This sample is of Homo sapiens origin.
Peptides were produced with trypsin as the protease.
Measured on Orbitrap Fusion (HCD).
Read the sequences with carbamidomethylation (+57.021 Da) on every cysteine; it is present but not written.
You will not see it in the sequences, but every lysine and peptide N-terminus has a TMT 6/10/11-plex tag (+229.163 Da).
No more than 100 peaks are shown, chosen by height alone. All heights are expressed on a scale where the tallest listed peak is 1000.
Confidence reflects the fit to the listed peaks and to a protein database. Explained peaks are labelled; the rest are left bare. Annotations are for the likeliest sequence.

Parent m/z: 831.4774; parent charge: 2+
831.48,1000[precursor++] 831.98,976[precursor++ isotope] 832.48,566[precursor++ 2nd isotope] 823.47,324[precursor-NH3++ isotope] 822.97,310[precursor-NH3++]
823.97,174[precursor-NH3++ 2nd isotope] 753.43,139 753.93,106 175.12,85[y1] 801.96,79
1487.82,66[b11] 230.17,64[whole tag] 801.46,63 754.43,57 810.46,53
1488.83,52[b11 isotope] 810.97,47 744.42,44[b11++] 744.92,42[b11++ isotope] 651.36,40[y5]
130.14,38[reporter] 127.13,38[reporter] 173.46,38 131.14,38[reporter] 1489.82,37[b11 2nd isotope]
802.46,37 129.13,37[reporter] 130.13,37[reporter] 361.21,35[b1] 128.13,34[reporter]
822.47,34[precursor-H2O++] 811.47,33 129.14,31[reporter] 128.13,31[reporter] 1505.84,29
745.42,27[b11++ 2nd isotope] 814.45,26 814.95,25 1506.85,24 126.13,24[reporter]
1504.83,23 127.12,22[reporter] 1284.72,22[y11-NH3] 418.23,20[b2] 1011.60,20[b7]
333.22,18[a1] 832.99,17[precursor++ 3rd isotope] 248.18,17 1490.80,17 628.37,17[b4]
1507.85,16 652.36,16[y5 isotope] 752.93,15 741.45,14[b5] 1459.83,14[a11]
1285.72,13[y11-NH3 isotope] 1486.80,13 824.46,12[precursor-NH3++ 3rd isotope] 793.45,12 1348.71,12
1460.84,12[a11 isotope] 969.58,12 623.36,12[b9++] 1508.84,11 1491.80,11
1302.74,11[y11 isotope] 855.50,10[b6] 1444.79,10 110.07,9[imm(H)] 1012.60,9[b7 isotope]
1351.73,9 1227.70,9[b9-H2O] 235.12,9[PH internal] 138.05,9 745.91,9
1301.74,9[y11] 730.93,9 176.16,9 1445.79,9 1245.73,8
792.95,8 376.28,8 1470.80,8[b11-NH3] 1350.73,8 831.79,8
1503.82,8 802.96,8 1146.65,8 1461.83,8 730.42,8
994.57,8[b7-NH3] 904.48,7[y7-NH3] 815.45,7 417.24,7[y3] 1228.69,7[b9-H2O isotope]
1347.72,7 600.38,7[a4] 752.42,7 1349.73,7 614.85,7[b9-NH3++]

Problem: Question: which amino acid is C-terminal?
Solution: Arginine, R.

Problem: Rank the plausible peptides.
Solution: MGPLINRPHLER
Match confidence: 99%